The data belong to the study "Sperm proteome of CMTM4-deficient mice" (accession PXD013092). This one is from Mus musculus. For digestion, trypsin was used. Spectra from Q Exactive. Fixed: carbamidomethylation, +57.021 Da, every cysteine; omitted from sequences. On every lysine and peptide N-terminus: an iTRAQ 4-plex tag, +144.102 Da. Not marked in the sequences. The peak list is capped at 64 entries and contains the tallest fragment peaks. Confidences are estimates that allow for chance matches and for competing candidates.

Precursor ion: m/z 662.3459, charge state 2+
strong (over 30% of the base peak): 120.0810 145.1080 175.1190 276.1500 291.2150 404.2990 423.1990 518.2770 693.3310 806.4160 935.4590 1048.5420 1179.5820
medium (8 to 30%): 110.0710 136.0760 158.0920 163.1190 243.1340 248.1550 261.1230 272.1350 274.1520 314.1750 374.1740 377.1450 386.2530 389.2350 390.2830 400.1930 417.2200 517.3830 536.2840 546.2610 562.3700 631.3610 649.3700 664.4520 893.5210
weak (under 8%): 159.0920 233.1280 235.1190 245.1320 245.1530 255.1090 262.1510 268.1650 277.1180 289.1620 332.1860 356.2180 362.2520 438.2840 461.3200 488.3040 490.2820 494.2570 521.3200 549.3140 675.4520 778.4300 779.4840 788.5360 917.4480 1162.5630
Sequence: MLELFEQNR [almost certain, 99%]
PTMs: only the fixed ones
Molecular formula: C55[13C]3H94N15[15N]O17S
Calculated monoisotopic mass: 1322.6775 Da
Mass error: -0.2 ppm
Matched intensity: 50%
Species: Mus musculus
Order not shown by the fragments: none
Fragment matches: imm F at 120.0810, whole tag at 145.1080, y1-NH3 at 158.0920, y1 at 175.1190, int(LE) at 243.1340, a1 at 248.1550, y2-NH3 at 272.1350, b1 at 276.1500, int(FE) at 277.1180, y2 at 289.1620, int(LEL) at 356.2180, b2 at 389.2350, y3-NH3 at 400.1930, y3 at 417.2200, a3 at 490.2820, b3 at 518.2770, y4 at 546.2610, b4 at 631.3610, y5 at 693.3310, b5 at 778.4300, y6 at 806.4160, y7-H2O at 917.4480, y7 at 935.4590, y8 at 1048.5420